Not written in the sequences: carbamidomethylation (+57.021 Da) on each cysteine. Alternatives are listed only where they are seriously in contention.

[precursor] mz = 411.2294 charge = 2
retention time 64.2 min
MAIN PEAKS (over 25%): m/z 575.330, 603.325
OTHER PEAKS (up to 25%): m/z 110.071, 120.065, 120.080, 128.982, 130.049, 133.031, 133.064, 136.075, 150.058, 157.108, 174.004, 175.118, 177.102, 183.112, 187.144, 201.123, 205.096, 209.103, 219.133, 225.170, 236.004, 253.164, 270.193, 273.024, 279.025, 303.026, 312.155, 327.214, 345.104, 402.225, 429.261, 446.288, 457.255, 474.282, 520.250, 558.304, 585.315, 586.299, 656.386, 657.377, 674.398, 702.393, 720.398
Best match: RLGFEVT
Estimated confidence: near certain
Formula: C37H60N10O11
Calculated mass: 820.4443 Da
Cleavages seen: 5 of 6
Protein match: DUF3263 domain-containing protein (Rv0430, P96276)
Position in protein: 96-102
Precursor neutral mass: 820.444 Da
Ion assignments: y1 120.065, imm. F 120.080, internal GF-CO 177.102, y2-H2O 201.123, internal GF 205.096, y2 219.133, b2-NH3 253.164, b2 270.193, b3 327.214, precursor-H2O++ 402.225, a4 446.288, b4-NH3 457.255, b4 474.282, a5 575.330, b5-H2O 585.315, b5-NH3 586.299, b5 603.325, a6 674.398, b6 702.393

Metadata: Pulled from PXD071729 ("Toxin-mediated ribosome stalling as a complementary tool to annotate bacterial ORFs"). This one is from Mycobacterium tuberculosis H37Rv. The proteins had been digested by trypsin. Measurements were performed with Orbitrap Eclipse as the instrument.